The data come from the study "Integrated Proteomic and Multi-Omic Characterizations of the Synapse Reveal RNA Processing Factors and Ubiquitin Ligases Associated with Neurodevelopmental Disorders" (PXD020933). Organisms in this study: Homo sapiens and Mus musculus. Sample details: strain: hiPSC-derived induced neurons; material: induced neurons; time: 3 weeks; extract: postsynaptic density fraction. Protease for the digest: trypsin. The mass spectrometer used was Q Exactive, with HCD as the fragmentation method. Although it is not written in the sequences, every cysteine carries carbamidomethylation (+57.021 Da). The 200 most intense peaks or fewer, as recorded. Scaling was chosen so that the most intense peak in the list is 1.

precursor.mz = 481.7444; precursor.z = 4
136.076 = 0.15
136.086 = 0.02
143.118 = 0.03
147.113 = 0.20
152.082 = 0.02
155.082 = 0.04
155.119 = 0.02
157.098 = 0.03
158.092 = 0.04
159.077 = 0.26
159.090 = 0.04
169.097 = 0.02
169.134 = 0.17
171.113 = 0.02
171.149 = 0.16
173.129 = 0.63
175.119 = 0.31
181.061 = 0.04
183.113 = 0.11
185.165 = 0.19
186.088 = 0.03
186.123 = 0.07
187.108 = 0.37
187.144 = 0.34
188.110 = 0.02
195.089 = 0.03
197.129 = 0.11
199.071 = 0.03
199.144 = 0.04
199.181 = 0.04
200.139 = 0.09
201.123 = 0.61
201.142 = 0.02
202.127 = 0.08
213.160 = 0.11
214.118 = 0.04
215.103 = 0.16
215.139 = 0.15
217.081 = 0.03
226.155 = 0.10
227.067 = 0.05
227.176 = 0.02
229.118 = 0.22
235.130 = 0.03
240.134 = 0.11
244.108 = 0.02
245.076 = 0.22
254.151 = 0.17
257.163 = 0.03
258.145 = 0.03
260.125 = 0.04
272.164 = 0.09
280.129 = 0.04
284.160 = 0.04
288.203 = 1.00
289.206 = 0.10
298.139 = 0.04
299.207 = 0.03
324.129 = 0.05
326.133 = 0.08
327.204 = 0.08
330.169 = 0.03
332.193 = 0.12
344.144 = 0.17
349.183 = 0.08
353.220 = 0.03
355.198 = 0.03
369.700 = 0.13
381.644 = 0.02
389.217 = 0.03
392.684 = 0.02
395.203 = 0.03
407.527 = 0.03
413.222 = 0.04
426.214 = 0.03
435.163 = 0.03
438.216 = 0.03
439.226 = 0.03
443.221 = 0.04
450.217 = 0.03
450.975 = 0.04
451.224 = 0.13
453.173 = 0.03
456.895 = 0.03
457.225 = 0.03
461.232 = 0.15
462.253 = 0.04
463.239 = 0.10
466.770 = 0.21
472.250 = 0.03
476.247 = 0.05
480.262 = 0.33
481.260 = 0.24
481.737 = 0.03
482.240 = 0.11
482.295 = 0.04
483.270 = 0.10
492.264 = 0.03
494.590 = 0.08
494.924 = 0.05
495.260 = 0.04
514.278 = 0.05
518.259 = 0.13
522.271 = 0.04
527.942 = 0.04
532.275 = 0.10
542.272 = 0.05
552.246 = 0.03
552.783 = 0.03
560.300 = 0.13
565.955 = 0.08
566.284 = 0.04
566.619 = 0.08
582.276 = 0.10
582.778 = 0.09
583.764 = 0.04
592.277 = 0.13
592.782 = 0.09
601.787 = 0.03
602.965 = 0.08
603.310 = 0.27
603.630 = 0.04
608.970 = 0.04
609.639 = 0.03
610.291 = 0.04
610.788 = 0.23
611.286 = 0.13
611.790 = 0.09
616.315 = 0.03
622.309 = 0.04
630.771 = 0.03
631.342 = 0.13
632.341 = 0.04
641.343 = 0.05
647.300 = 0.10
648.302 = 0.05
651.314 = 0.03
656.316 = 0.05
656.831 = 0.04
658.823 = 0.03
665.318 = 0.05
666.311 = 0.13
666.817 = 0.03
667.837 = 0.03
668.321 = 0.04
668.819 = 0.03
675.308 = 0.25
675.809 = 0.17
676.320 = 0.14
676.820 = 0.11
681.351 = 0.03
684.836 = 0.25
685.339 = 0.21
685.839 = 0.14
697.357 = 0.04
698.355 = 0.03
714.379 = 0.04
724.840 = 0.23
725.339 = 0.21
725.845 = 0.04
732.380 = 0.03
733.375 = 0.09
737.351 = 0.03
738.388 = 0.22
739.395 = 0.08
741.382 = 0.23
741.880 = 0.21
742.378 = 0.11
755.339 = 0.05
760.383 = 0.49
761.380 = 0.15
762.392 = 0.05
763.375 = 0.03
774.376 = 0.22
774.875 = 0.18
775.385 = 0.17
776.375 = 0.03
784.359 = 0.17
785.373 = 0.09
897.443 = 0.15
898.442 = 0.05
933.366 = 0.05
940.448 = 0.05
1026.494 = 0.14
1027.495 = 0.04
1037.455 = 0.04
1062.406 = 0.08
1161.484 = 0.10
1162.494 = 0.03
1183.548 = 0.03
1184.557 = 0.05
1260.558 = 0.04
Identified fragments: y1 +K (147.113), y3 +GQ (332.193), y4 +E (461.232), y5 +V (560.300), y6 +H (697.357), y6²⁺ (349.183), y8 +EN (940.448), y10 +GW (1183.548), y10²⁺ (592.277), y11²⁺ +K (656.316), y12²⁺ +G (684.836), y12³⁺ (456.895), y13²⁺ +L (741.382), y13³⁺ (494.590), y15³⁺ +DV (565.955), y16³⁺ +E (608.970), b2 +VE (229.118), b3 +D (344.144), b4 +V (443.221), b13²⁺ (732.380), y2-H2O (257.163), y2-NH3 (258.145), y10-NH3²⁺ (583.764), y12-NH3²⁺ (676.320), b3-H2O (326.133), a2 (201.123), int(LGK) (299.207), int(EDVL) (457.225), immonium W (159.090), a2 M+1 (202.127), y13³⁺ M+1 (494.924), y13³⁺ M+2 (495.260), y10²⁺ M+1 (592.782), y12-NH3²⁺ M+1 (676.820), y12²⁺ M+1 (685.339), y12²⁺ M+2 (685.839), y6 M+1 (698.355), y13²⁺ M+1 (741.880), y13²⁺ M+2 (742.378)
Assignment: VEDVLGKGWENHVEGQK [99%]
Modifications: none; Share of listed intensity explained: 23%; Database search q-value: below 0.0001; Order not shown by the fragments: G8-W9, E10-N11, G15-Q16
Probably co-isolated: TGTIVVEGHELHDEDIR, 4+, precursor 480.74. Ions: b2 (159.077), y1 (175.119), b3 (260.125), y2 (288.203), y4 (532.275), y5 (647.300), y6 (784.359), y7 (897.443)